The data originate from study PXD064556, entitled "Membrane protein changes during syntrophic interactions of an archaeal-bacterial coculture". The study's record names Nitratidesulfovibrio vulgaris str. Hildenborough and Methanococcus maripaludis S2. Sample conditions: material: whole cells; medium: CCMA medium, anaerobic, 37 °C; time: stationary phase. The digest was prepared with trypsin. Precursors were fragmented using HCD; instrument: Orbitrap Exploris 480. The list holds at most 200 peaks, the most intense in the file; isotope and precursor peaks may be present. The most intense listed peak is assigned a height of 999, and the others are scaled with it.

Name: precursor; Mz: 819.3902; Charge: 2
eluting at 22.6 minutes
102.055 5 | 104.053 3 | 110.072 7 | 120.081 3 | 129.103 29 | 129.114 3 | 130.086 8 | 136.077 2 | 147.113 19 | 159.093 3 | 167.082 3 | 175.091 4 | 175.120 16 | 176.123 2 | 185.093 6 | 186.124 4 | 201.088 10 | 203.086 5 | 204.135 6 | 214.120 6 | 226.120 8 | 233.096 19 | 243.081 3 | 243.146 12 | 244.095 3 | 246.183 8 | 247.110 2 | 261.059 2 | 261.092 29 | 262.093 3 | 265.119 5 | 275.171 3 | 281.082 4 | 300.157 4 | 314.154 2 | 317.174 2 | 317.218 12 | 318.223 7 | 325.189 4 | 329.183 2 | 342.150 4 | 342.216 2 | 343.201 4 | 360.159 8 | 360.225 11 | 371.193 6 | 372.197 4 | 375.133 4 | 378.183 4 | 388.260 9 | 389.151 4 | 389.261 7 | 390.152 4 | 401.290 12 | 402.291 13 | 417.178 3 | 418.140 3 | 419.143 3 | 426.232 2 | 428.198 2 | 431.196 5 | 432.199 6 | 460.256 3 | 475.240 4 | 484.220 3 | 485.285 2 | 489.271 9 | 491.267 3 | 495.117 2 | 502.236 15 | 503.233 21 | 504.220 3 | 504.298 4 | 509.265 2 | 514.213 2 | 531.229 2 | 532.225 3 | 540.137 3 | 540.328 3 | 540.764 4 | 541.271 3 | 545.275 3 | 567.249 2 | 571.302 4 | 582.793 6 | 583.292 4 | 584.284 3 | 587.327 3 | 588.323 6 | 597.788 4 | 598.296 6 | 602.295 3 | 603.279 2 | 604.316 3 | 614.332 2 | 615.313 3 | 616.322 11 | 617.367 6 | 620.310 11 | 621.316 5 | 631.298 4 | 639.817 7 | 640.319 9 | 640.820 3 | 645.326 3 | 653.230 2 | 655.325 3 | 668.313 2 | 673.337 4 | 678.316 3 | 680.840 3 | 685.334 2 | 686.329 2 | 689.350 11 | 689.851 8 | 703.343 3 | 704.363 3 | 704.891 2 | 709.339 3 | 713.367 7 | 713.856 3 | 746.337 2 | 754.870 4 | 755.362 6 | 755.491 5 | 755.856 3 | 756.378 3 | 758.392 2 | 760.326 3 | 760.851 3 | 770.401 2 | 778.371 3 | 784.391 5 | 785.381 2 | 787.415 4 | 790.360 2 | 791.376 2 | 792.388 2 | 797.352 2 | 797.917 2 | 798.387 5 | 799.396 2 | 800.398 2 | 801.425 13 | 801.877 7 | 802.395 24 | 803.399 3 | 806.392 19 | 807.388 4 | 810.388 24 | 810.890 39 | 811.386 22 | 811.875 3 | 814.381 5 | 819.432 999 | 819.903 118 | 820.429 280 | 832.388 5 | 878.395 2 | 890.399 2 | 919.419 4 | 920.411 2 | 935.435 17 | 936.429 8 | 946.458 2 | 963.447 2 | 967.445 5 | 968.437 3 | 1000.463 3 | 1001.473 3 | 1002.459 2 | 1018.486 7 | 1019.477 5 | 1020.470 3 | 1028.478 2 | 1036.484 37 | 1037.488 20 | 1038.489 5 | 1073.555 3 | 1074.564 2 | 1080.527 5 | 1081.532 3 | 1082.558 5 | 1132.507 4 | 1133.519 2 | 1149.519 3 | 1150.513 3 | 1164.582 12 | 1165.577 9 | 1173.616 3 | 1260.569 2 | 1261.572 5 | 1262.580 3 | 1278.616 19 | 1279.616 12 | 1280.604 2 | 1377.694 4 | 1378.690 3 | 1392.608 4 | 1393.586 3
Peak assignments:
810.890	precursor-NH3++
1036.484	y8+
129.103	y1-H2O+
261.092	b2+
810.388	precursor-H2O++
811.386	precursor-NH3++ M+1
1037.488	y8+ M+1
233.096	a2+
806.392	y6+
147.113	y1+
1278.616	y10+
935.435	y7+
1279.616	y10+ M+1
1164.582	y9+
243.146	int. NK
689.350	y11++
360.225	y3+
620.310	y5+
489.271	y4+
1165.577	y9+ M+1
640.319	y10++ M+1
360.159	b3+
689.851	y11++ M+1
246.183	y2+
130.086	y1-NH3+
1018.486	b8+
639.817	y10++
214.120	int. VN
582.793	y9++
102.055	a1+
814.381	b7-H2O+
621.316	y5+ M+1
832.388	b7+
1038.489	y8+ M+2
583.292	y9++ M+1
1377.694	y11+
343.201	y3-NH3+
1392.608	b11+
754.870	y12++
342.150	b3-H2O+
631.298	y10-NH3++
375.133	int. MEN
186.124	int. VN-CO
243.081	b2-H2O+
584.284	b5-H2O+
545.275	int. KTEW
602.295	b5+
703.343	b6+
262.093	b2+ M+1
104.053	immonium M
1378.690	y11+ M+1
680.840	y11-NH3++
1149.519	b9+
159.093	immonium W
1000.463	b8-H2O+
244.095	int. EN
1150.513	b9+ M+1
1001.473	b8-H2O+ M+1
417.178	int. TEW
640.820	y10++ M+2
685.334	b6-H2O+
746.337	b12++
603.279	y5-NH3+
686.329	b6-NH3+
342.216	y3-H2O+
Leading candidate: EMVNKTEWMENVK
Certainty: 0.99
Alternative assignments: nothing close
Chemical formula: C70H112N18O23S2
Precursor error: +4.2 ppm
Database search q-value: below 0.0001
From protein: Acetolactate synthase (ilvB, Q6LZH8)
Protein positions: 336-348
Protein's organism: Methanococcus maripaludis
Stretches of unproven order: none